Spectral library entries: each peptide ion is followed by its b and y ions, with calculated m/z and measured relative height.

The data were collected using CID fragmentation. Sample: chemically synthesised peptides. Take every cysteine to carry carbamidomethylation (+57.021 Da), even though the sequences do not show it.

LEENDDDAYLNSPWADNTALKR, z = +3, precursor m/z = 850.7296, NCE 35
<pre>
243.13	2 (b2)
351.72	1 (y6^2+)
372.18	2 (b3)
486.22	1 (b4)
537.79	1 (y9^2+)
586.31	10 (y10^2+)
601.25	4 (b5)
629.83	14 (y11^2+)
686.85	21 (y12^2+)
702.43	4 (y6)
716.27	3 (b6)
743.39	33 (y13^2+)
817.45	3 (y7)
824.93	32 (y14^2+)
831.30	3 (b7)
860.44	13 (y15^2+)
888.49	2 (y8)
902.34	1 (b8)
917.96	19 (y16^2+)
975.47	29 (y17^2+)
1032.98	22 (y18^2+)
1065.40	2 (b9)
1090.01	40 (y19^2+)
1154.53	100 (y20^2+)
1171.62	3 (y10)
1178.48	1 (b10)
1219.05	8 (y21^2+)
</pre>

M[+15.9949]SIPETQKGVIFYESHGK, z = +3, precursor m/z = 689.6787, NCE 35
<pre>
235.07	3 (b2)
348.16	10 (b3)
434.20	1 (y7^2+)
490.75	2 (y8^2+)
544.28	1 (b10^2+)
557.27	1 (y5)
568.79	1 (y10^2+)
574.25	4 (b5)
600.82	2 (b11^2+)
632.84	2 (y11^2+)
674.35	4 (b12^2+)
675.30	3 (b6)
720.33	3 (y6)
747.39	2 (y13^2+)
803.36	1 (b7)
811.91	1 (y14^2+)
820.41	1 (b14^2+)
860.44	100 (y15^2+)
867.40	5 (y7)
916.98	6 (y16^2+)
960.50	3 (y17^2+)
980.48	3 (y8)
1087.55	1 (b10)
</pre>

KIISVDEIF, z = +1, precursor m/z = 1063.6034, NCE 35
<pre>
355.27	2 (b3)
442.30	1 (b4)
523.24	3 (y4)
541.37	8 (b5)
656.40	13 (b6)
785.44	23 (b7)
822.42	2 (y7)
898.52	100 (b8)
</pre>

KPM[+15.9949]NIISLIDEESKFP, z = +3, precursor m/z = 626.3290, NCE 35
<pre>
263.14	2 (y2)
513.80	2 (b9^2+)
539.28	4 (y9^2+)
571.32	1 (b10^2+)
582.79	3 (y10^2+)
600.32	2 (b5)
607.31	2 (y5)
700.36	1 (b12^2+)
743.88	2 (b13^2+)
807.92	32 (b14^2+)
851.38	1 (y7)
881.46	100 (b15^2+)
</pre>

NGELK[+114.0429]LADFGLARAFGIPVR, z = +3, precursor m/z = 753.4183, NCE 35
<pre>
271.18	1 (y5^2+)
301.11	15 (b3)
371.24	5 (y3)
385.21	1 (b6^2+)
414.20	6 (b4)
458.28	9 (y8^2+)
478.25	1 (b8^2+)
484.32	3 (y4)
493.80	14 (y9^2+)
541.35	9 (y5)
550.34	9 (y10^2+)
551.78	3 (b9^2+)
578.85	13 (y11^2+)
580.29	3 (b10^2+)
636.83	1 (b11^2+)
652.39	89 (y12^2+)
656.34	22 (b5)
672.35	1 (b12^2+)
688.41	10 (y6)
709.90	62 (y13^2+)
745.42	28 (y14^2+)
759.45	6 (y7)
769.42	11 (b6)
785.92	3 (b14^2+)
801.96	100 (y15^2+)
840.46	8 (b7)
859.45	6 (b15^2+)
887.97	3 (b16^2+)
915.55	4 (y8)
944.51	3 (b17^2+)
955.48	14 (b8)
979.57	27 (y17^2+)
986.59	4 (y9)
993.03	3 (b18^2+)
1042.57	4 (b19^2+)
1044.09	10 (y18^2+)
1072.60	4 (y19^2+)
1102.55	3 (b9)
1272.66	1 (b11)
</pre>

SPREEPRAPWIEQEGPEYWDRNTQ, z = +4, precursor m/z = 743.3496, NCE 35
<pre>
248.12	1 (y2)
410.19	3 (y6^2+)
462.24	1 (b8^2+)
483.58	6 (b12^3+)
491.72	4 (y7^2+)
518.27	5 (y4)
526.27	2 (b13^3+)
569.28	5 (b14^3+)
588.29	7 (b15^3+)
599.28	10 (b5)
603.80	5 (b10^2+)
604.77	18 (y9^2+)
620.64	2 (b16^3+)
633.30	24 (y5)
660.35	9 (b11^2+)
663.65	29 (b17^3+)
697.80	4 (y11^2+)
718.01	36 (b18^3+)
724.87	11 (b12^2+)
761.83	1 (y12^2+)
780.03	25 (b19^3+)
788.90	15 (b13^2+)
791.37	3 (y19^3+)
818.38	9 (b20^3+)
819.37	29 (y6)
826.35	1 (y13^2+)
853.42	37 (b14^2+)
870.41	30 (b21^3+)
877.40	1 (y21^3+)
881.93	59 (b15^2+)
882.89	17 (y14^2+)
908.42	37 (b22^3+)
929.44	3 (y22^3+)
930.46	3 (b16^2+)
942.11	100 (b23^3+)
982.44	7 (y7)
994.98	51 (b17^2+)
1076.51	25 (b18^2+)
1208.53	1 (y9)
</pre>

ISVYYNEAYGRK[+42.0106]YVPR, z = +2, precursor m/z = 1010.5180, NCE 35
<pre>
300.19	2 (b3)
371.24	9 (y3)
463.26	3 (b4)
534.30	26 (y4)
540.80	5 (y8^2+)
576.32	91 (y9^2+)
626.32	2 (b5)
640.84	19 (y10^2+)
697.86	8 (y11^2+)
704.41	66 (y5)
740.36	4 (b6)
743.87	4 (b12^2+)
779.39	20 (y12^2+)
825.40	4 (b13^2+)
860.51	19 (y6)
860.93	11 (y13^2+)
869.40	8 (b7)
874.94	7 (b14^2+)
910.46	30 (y14^2+)
917.53	15 (y7)
923.46	4 (b15^2+)
953.98	18 (y15^2+)
1080.59	9 (y8)
1103.50	3 (b9)
1151.63	40 (y9)
1160.53	2 (b10)
1280.67	6 (y10)
1316.63	36 (b11)
1394.72	9 (y11)
1486.73	18 (b12)
1557.78	4 (y12)
1649.80	25 (b13)
1720.84	47 (y13)
1748.86	100 (b14)
1845.92	17 (b15)
</pre>

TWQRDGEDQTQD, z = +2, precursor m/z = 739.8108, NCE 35
<pre>
262.10	7 (y2)
288.13	11 (b2)
363.15	20 (y3)
416.19	4 (b3)
491.21	6 (y4)
494.71	3 (b8^2+)
558.74	3 (b9^2+)
572.29	19 (b4)
596.25	16 (y10^2+)
606.24	17 (y5)
609.26	10 (b10^2+)
673.29	100 (b11^2+)
687.32	12 (b5)
689.29	5 (y11^2+)
792.30	6 (y7)
873.38	30 (b7)
907.33	12 (y8)
988.41	24 (b8)
1063.43	14 (y9)
1116.47	33 (b9)
1191.49	18 (y10)
1217.52	36 (b10)
</pre>

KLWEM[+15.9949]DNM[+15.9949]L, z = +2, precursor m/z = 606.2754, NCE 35
<pre>
242.19	3 (b2)
279.14	3 (y2)
393.18	2 (y3)
428.27	9 (b3)
467.21	3 (b7^2+)
508.21	7 (y4)
540.73	100 (b8^2+)
557.31	9 (b4)
655.24	5 (y5)
704.34	6 (b5)
784.29	7 (y6)
819.37	4 (b6)
933.41	8 (b7)
970.36	5 (y7)
1080.45	5 (b8)
</pre>

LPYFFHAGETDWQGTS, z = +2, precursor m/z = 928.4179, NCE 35
<pre>
374.21	8 (b3)
392.18	6 (y4)
521.28	3 (b4)
531.76	2 (b9^2+)
578.26	11 (y5)
639.79	5 (b11^2+)
668.34	5 (b5)
693.28	4 (y6)
732.83	11 (b12^2+)
741.82	17 (y13^2+)
794.33	7 (y7)
796.86	100 (b13^2+)
805.40	20 (b6)
823.35	8 (y14^2+)
825.37	30 (b14^2+)
871.88	9 (y15^2+)
876.44	65 (b7)
933.46	2 (b8)
980.40	5 (y9)
1051.43	9 (y10)
1062.50	25 (b9)
1163.55	13 (b10)
1188.49	8 (y11)
1278.58	41 (b11)
1335.56	8 (y12)
1464.66	31 (b12)
1482.63	8 (y13)
1592.72	11 (b13)
1645.69	3 (y14)
1649.74	3 (b14)
</pre>

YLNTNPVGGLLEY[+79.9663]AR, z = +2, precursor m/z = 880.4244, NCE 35
<pre>
277.15	1 (b2)
391.20	5 (b3)
489.19	7 (y3)
492.25	3 (b4)
577.78	4 (y10^2+)
606.29	13 (b5)
618.23	9 (y4)
634.81	3 (y11^2+)
685.33	2 (y12^2+)
703.34	2 (b6)
731.31	16 (y5)
742.35	12 (y13^2+)
798.89	3 (y14^2+)
802.41	10 (b7)
844.40	8 (y6)
859.43	9 (b8)
901.42	18 (y7)
916.45	1 (b9)
958.44	43 (y8)
1029.54	6 (b10)
1057.51	7 (y9)
1142.62	3 (b11)
1154.56	100 (y10)
1268.60	13 (y11)
1271.66	4 (b12)
1369.65	6 (y12)
1483.69	2 (y13)
1514.69	1 (b13)
1585.73	2 (b14)
</pre>

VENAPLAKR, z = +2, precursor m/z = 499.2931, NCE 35
<pre>
175.12	11 (y1)
229.12	22 (b2)
244.17	2 (y4^2+)
292.70	10 (y5^2+)
303.21	5 (y2)
328.22	4 (y6^2+)
343.16	30 (b3)
374.25	5 (y3)
385.24	63 (y7^2+)
412.24	2 (b8^2+)
414.20	18 (b4)
449.76	33 (y8^2+)
487.34	9 (y4)
584.39	100 (y5)
624.34	3 (b6)
655.42	19 (y6)
695.37	3 (b7)
769.47	50 (y7)
823.47	4 (b8)
898.51	2 (y8)
</pre>